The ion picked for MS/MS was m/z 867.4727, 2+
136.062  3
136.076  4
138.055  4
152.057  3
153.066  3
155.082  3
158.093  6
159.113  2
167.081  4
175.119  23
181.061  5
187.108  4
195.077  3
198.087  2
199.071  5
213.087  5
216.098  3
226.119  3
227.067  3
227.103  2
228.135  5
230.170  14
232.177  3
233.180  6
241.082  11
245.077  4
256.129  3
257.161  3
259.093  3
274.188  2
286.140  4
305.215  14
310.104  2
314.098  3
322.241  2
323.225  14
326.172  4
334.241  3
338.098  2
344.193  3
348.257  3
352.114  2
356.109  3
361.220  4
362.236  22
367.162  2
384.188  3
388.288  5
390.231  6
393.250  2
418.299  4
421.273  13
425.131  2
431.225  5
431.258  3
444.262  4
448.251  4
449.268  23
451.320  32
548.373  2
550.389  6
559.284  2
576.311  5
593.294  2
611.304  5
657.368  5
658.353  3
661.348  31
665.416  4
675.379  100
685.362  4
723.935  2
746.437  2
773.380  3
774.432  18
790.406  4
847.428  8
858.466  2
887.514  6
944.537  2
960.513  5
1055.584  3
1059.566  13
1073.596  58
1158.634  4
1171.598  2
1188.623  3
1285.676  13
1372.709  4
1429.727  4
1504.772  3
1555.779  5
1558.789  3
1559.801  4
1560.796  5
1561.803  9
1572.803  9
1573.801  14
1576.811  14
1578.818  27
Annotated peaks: {"y(1)-NH3": 158.093, "int SV-CO": 159.113, "y(1)": 175.119, "int SV": 187.108, "int QS-H2O": 198.087, "int PD": 213.087, "int QS": 216.098, "int VQ": 228.135, "y(2)-NH3": 257.161, "y(2)": 274.188, "int LGD": 286.140, "intact tag": 305.215, "int PDL": 326.172, "a(1)": 334.241, "y(3)-NH3": 344.193, "y(3)": 361.220, "b(1)": 362.236, "a(2)": 421.273, "y(4)-NH3": 431.225, "b(2)-H2O": 431.258, "y(4)": 448.251, "b(2)": 449.268, "y(5)-NH3": 559.284, "y(5)": 576.311, "int PDLLGD": 611.304, "y(6)-H2O": 657.368, "y(6)-NH3": 658.353, "b(4)": 661.348, "y(6)": 675.379, "a(5)": 746.437, "y(7)-NH3": 773.380, "b(5)": 774.432, "y(7)": 790.406, "y(8)": 847.428, "prec-H2O++": 858.466, "b(6)": 887.514, "b(7)": 944.537, "y(9)": 960.513, "y(10)-H2O": 1055.584, "b(8)": 1059.566, "y(10)": 1073.596, "b(9)": 1158.634, "y(11)-NH3": 1171.598, "y(11)": 1188.623, "y(12)": 1285.676, "y(13)": 1372.709}
Hits:
1. [+304.2071]-GSPDLLGDVQSSVR	0.99
PTMs: a TMTpro tag on the N-terminus; Elemental formula: C67[13C]7H125N19[15N]2O26; Calculated monoisotopic mass: 1732.9280 Da; Mass error: +1.6 ppm; Intensity explained: 61%; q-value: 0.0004; From protein: Integrin alpha-D (Itgad, Q3V0T4); Protein positions: 669-682; Organism: Mus musculus; Neutral mass: 1732.931 Da

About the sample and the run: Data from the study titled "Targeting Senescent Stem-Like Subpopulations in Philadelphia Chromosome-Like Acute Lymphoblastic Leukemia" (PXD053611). The sample material stems from Mus musculus. Conditions of this sample: run type: fraction series; material: leukemia cells from xenograft; health: CRLF2-rearranged Ph-like B-cell acute lymphoblastic leukemia; treatment: ruxolitinib in vivo; extract: TiO2 phosphopeptide enrichment; mixed channels: ruxolitinib 0, 3, 7, 28, 56 days in two xenograft models; fraction: 11. Enzymatic digestion was performed using trypsin. The spectra come from Q Exactive HF, and fragmentation was by HCD.